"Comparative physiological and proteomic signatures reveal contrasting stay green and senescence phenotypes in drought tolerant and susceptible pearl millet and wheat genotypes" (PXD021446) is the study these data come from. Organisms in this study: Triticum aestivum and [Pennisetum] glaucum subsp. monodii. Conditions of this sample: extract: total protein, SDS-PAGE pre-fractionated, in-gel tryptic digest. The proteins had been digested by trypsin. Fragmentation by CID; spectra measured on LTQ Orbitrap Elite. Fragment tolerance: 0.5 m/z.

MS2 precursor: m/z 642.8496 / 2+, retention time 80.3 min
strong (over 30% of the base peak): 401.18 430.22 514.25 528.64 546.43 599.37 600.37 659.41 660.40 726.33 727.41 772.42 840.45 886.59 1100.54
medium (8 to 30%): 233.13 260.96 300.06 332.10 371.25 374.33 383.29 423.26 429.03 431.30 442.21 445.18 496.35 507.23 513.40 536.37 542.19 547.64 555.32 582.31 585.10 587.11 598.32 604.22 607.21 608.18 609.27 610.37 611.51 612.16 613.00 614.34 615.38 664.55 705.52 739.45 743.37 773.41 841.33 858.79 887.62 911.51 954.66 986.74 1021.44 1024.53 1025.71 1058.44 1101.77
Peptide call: LFLANPDLPER 98%
Modified residues: none | Calculated mass: 1283.6874 Da | Mass error: -2.1 ppm | Backbone bonds with an ion: 6 of 10 | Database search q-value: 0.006
Peak assignments:
  401.18 y3+
  514.25 y4+
  726.33 y6+
  840.45 y7+
  911.51 y8+
  1024.53 y9+
  374.33 b3+
  445.18 b4+
  542.19 b5-NH3+
  233.13 a2+
  743.37 a7+
  727.41 y6+ 13C
  841.33 y7+ 13C
  1025.71 y9+ 13C